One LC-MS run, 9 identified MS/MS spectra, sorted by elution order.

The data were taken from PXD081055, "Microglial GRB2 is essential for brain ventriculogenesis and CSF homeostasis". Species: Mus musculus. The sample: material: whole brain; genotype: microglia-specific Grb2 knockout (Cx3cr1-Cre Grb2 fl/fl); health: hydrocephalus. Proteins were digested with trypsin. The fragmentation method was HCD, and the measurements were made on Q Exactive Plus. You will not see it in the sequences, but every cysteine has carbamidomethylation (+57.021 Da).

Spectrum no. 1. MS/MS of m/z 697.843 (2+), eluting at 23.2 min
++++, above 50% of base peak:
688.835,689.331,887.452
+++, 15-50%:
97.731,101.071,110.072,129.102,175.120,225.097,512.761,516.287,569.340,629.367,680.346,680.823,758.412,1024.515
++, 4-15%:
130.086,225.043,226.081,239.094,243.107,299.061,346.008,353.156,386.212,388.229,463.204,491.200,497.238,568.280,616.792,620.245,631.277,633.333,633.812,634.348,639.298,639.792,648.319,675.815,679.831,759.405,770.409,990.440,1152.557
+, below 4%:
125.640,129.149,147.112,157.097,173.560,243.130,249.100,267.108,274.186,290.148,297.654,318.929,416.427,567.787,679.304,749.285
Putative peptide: QNQHEELQNVR
Confidence: very high, 99%
Annotated peaks: a(1) 101.071; imm(H) 110.072; y(1) 175.120; b(2)-H2O 225.097; b(2)-NH3 226.081; b(2) 243.107; internal-HE 267.108; y(2) 274.186; b(3)-H2O 353.156; y(3) 388.229; b(4)-NH3 491.200; y(8)^2+ 512.761; y(4) 516.287; y(9)-H2O^2+ 567.787; y(9)-NH3^2+ 568.280; b(5)-NH3 620.245; y(5) 629.367; y(10)^2+ 633.812; precursor-H2O^2+ 688.835; precursor-NH3^2+ 689.331; b(6)-NH3 749.285; y(6) 758.412; y(7) 887.452; y(8) 1024.515

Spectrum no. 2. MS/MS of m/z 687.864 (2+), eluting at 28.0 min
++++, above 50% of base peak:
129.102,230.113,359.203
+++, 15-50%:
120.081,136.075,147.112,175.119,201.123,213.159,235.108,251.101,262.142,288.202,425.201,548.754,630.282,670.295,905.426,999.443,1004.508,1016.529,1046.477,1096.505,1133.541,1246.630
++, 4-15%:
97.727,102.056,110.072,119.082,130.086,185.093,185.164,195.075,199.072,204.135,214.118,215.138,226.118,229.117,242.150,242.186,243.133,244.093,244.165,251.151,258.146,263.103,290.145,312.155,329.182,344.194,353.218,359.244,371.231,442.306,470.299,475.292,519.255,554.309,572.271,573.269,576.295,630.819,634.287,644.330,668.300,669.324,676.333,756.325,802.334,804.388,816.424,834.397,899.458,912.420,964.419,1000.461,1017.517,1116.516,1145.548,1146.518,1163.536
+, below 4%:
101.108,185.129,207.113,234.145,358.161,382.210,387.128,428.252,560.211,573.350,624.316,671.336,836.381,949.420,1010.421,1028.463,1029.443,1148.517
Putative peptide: KLEVTQTTDPSR
Confidence: very high, 99%
Annotated peaks: a(1) 101.108; imm(E) 102.056; y(1) 175.119; b(2) 242.186; internal-VTQ 329.182; b(3)-H2O 353.218; y(3) 359.203; b(3) 371.231; a(4) 442.306; b(4) 470.299; b(5)-NH3 554.309; y(6) 676.333; y(7) 804.388; y(8) 905.426; y(9) 1004.508; b(9) 1016.529; y(10)-NH3 1116.516; y(10) 1133.541; y(11) 1246.630

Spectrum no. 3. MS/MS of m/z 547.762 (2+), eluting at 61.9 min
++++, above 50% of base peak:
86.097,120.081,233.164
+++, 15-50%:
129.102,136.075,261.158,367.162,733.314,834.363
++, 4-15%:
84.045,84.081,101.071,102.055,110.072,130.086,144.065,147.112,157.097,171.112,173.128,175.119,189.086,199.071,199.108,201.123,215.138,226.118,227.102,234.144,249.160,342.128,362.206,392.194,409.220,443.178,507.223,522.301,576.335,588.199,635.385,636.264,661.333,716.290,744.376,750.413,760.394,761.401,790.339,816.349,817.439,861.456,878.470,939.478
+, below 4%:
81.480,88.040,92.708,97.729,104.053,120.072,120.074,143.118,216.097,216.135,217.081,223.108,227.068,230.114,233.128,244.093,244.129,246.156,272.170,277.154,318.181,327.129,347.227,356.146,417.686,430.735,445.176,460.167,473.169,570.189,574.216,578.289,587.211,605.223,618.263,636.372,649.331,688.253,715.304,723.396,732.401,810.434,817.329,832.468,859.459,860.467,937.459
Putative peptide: FITPEDMNK
Confidence: very high, 99%
Annotated peaks: imm(E-H2O) 84.045; imm(K-NH3) 84.081; imm(L/I) 86.097; imm(D) 88.040; imm(E) 102.055; imm(M) 104.053; imm(F) 120.081; y(1)-H2O 129.102; y(1)-NH3 130.086; y(1) 147.112; internal-TP-CO 171.112; internal-TP 199.108; internal-IT 215.138; internal-PE 227.102; a(2) 233.164; y(2)-NH3 244.129; b(2) 261.158; internal-PED 342.128; b(3) 362.206; y(6)^2+ 367.162; y(3) 392.194; y(7)^2+ 417.686; internal-TPED 443.178; internal-PEDM 473.169; y(4) 507.223; internal-PEDMN 587.211; y(5) 636.264; y(6)-H2O 715.304; y(6)-NH3 716.290; y(6) 733.314; b(7)-H2O 816.349; y(7)-NH3 817.329; b(7) 834.363

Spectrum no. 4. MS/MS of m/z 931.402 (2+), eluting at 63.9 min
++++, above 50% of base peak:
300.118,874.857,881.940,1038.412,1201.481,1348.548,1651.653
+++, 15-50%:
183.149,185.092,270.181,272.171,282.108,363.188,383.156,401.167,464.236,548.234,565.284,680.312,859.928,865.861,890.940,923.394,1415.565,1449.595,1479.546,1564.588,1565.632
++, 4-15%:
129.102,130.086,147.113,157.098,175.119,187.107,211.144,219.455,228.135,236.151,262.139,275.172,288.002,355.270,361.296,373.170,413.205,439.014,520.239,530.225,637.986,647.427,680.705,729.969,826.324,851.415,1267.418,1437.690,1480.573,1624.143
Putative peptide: IPSDTFYDNEDTTTDK
Confidence: very high, 99%
Annotated peaks: y(1)-H2O 129.102; y(1)-NH3 130.086; y(1) 147.113; internal-PS-CO 157.098; a(2) 183.149; internal-PS 185.092; b(2) 211.144; y(2) 262.139; a(3) 270.181; internal-PSD-H2O 282.108; internal-PSD 300.118; y(3) 363.188; internal-PSDT 401.167; b(4) 413.205; y(4) 464.236; internal-PSDTF 548.234; y(5) 565.284; y(6) 680.312; y(14)^2+ 826.324; y(15)-H2O^2+ 865.861; y(15)^2+ 874.857; y(8) 923.394; y(9) 1038.412; y(10) 1201.481; y(11) 1348.548; y(12) 1449.595; y(14) 1651.653

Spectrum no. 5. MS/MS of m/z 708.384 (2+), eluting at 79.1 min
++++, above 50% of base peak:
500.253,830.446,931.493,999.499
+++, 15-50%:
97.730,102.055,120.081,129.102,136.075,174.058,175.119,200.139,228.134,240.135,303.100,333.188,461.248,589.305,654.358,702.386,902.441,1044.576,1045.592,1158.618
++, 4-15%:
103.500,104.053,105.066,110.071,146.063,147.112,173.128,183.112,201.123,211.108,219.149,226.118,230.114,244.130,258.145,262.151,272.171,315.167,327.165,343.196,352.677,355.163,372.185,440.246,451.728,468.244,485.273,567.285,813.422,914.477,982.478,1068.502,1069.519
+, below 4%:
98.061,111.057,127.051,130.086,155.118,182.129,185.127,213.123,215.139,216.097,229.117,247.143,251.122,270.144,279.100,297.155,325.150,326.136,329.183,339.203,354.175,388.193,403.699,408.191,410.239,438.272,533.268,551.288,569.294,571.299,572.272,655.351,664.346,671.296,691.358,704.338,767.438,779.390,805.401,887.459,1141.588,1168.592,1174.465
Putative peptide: GSLNLTQLQQASR
Confidence: very high, 99%
Annotated peaks: b(2)-H2O 127.051; y(1) 175.119; b(3)-H2O 240.135; b(3) 258.145; y(2) 262.151; internal-SLN-H2O 297.155; internal-SLN 315.167; internal-NLT 329.183; y(3) 333.188; internal-LTQ 343.196; b(4)-H2O 354.175; b(4)-NH3 355.163; b(4) 372.185; y(4) 461.248; b(5)-NH3 468.244; b(5) 485.273; b(6)-NH3 569.294; y(5)-H2O 571.299; y(5)-NH3 572.272; y(5) 589.305; y(6) 702.386; y(7)-NH3 813.422; y(7) 830.446; y(8)-NH3 914.477; y(8) 931.493; y(9) 1044.576; y(10)-NH3 1141.588; y(10) 1158.618

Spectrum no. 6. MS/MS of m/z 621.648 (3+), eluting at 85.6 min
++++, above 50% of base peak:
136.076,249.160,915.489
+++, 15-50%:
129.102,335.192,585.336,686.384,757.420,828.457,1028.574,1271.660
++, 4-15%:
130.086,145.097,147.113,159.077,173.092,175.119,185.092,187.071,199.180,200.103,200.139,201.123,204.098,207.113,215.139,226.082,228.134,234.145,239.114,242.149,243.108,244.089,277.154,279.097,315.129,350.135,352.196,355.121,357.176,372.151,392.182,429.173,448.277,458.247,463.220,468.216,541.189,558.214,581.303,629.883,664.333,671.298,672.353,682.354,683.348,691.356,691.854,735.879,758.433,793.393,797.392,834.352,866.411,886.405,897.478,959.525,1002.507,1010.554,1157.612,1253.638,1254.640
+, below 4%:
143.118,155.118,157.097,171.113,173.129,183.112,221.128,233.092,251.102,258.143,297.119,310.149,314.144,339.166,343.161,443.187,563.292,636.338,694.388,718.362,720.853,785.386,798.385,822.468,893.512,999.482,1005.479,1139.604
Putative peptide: IYDAQNELSAATHLTSK as its M+1 isotope
Confidence: high, 90%
Annotated peaks: y(1)-H2O 129.102; y(1)-NH3 130.086; imm(Y) 136.076; internal-AT-CO 145.097; y(1) 147.113; internal-SA 159.077; internal-AT 173.092; internal-LS-CO 173.129; internal-LS-H2O 183.112; internal-DA 187.071; internal-AQ 200.103; internal-LS 201.123; internal-LT 215.139; y(2) 234.145; internal-TH 239.114; internal-QN 243.108; a(2) 249.160; internal-YD-CO 251.102; b(2) 277.154; internal-YD 279.097; internal-ATH 310.149; internal-AQN 314.144; internal-DAQ 315.129; y(3) 335.192; internal-NEL-H2O 339.166; internal-YDA 350.135; internal-THL 352.196; internal-NEL 357.176; internal-QNE 372.151; b(3) 392.182; internal-DAQN 429.173; internal-AQNE 443.187; y(4) 448.277; y(9)^2+ 458.247; b(4) 463.220; y(5) 585.336; y(12)^2+ 636.338; y(6) 686.384; y(13)-H2O^2+ 691.356; y(13)-NH3^2+ 691.854; y(14)^2+ 735.879; y(7) 757.420; y(15)^2+ 793.393; y(8) 828.457; y(16)-NH3^2+ 866.411; y(9)-H2O 897.478; y(9) 915.489; y(10)-H2O 1010.554; y(10) 1028.574; y(11)-H2O 1139.604; y(11) 1157.612; y(12)-H2O 1253.638; y(12)-NH3 1254.640; y(12) 1271.660

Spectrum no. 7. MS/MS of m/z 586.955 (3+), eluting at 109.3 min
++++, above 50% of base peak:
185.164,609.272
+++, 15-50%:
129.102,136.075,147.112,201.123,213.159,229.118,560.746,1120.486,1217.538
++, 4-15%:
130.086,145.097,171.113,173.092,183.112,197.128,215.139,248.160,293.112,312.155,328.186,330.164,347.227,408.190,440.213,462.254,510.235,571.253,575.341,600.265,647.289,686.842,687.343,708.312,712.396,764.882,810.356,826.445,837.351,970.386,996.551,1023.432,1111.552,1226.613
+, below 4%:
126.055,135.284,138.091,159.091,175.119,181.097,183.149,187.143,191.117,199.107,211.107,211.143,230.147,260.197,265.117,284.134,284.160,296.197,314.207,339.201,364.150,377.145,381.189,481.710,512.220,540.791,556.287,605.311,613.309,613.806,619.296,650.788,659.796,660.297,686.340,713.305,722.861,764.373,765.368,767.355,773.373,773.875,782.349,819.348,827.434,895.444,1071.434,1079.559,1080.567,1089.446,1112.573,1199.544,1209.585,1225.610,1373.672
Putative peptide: VIDLTPPWEHYCTK
Confidence: very high, 99%
Annotated peaks: y(1)-H2O 129.102; y(1)-NH3 130.086; imm(Y) 136.075; y(1) 147.112; imm(W) 159.091; internal-TP-CO 171.113; internal-TP-H2O 181.097; a(2) 185.164; internal-LT-CO 187.143; internal-LT-H2O 197.128; internal-TP 199.107; internal-ID-CO 201.123; b(2) 213.159; internal-LT 215.139; internal-ID 229.118; y(2)-H2O 230.147; y(2) 248.160; internal-DLT-H2O 312.155; b(3) 328.186; internal-DLT 330.164; internal-PPW 381.189; y(3) 408.190; internal-PPWE 510.235; y(7)^2+ 512.220; y(8)^2+ 560.746; y(4) 571.253; y(9)-H2O^2+ 600.265; y(9)^2+ 609.272; internal-PPWEH 647.289; y(10)-H2O^2+ 650.788; y(10)^2+ 659.796; y(10)^2+ M+1 660.297; y(5) 708.312; internal-PWEHY 713.305; internal-PPWEHY 810.356; y(6)-H2O 819.348; y(6) 837.351; y(7) 1023.432; y(8) 1120.486; y(9) 1217.538
Looks chimeric with: VITAFNDGLNHLDSLK (3+), giving y(2) 260.197; b(3) 314.207; y(3) 347.227; y(4) 462.254; y(5) 575.341; y(6) 712.396; y(7) 826.445; y(9) 996.551; y(11) 1225.610

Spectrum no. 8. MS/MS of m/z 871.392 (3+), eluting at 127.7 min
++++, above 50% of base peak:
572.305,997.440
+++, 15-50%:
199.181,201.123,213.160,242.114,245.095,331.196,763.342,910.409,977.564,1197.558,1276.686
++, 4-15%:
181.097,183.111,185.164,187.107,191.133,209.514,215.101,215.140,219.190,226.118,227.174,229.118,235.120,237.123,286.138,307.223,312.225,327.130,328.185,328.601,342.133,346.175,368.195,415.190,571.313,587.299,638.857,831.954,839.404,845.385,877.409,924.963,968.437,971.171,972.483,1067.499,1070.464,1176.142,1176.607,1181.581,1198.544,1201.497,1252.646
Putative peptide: DLWPM[+15.9949]VSPEDTQSLSFSEESPSK
Confidence: high, 90%
Annotated peaks: a(2) 201.123; b(2) 229.118; y(3) 331.196; b(3) 415.190; y(7) 763.342; b(7) 845.385; y(8) 910.409; y(18)-H2O^2+ 968.437; y(9) 997.440; y(11) 1197.558

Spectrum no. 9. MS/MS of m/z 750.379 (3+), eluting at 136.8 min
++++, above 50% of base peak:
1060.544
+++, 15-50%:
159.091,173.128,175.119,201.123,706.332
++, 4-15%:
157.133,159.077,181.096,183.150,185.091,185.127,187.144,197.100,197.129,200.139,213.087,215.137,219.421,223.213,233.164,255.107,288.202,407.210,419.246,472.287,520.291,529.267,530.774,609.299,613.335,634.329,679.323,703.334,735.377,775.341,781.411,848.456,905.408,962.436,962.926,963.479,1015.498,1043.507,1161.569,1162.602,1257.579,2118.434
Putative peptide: VTITGTSQNWTPDLTNLMTR
Confidence: high, 90%
Annotated peaks: internal-TG 159.077; imm(W) 159.091; a(2) 173.128; y(1) 175.119; internal-PD-CO 185.091; internal-TI-CO 187.144; internal-TI-H2O 197.129; b(2) 201.123; internal-PD 213.087; internal-TI 215.137; y(3) 407.210; y(4) 520.291; y(9)^2+ 530.774; y(5) 634.329; y(6) 735.377; y(7) 848.456; y(8) 963.479; y(9)-NH3 1043.507; y(9) 1060.544